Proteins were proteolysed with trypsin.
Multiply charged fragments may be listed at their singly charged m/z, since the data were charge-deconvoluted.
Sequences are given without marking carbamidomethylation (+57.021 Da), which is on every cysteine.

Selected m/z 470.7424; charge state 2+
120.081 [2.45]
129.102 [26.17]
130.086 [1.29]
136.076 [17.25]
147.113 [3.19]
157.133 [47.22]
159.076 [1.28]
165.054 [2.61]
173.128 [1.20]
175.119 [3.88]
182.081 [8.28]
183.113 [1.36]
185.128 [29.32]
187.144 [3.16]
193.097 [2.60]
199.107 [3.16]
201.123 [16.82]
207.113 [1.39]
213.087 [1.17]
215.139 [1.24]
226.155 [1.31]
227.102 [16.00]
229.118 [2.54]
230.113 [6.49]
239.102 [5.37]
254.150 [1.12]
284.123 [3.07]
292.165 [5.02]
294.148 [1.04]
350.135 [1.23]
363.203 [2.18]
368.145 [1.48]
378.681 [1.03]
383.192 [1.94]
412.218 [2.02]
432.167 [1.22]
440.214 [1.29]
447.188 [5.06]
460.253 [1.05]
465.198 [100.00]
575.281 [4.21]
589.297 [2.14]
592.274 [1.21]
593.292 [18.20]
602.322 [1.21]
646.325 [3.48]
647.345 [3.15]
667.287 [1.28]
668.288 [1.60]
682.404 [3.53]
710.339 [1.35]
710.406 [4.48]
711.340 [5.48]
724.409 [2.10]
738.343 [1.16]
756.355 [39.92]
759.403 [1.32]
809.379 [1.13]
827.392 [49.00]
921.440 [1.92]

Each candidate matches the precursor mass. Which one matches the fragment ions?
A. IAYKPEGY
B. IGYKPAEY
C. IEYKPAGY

A, i.e. IAYKPEGY.

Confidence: 99%
What each peak is: 182.081 [y1] | 239.102 [y2] | 368.145 [y3] | 465.198 [y4] | 593.292 [y5] | 756.355 [y6] | 378.681 [y6(2+)] | 827.392 [y7] | 185.128 [b2] | 759.403 [b7] | 350.135 [y3-H2O] | 447.188 [y4-H2O] | 575.281 [y5-H2O] | 738.343 [y6-H2O] | 809.379 [y7-H2O] | 157.133 [a2] | 199.107 [internal-PE-CO] | 226.155 [internal-KP] | 227.102 [internal-PE] | 284.123 [internal-PEG] | 292.165 [internal-YK] | 363.203 [internal-AYK] | 412.218 [internal-KPEG] | 460.253 [internal-AYKP] | 136.076 [immonium Y]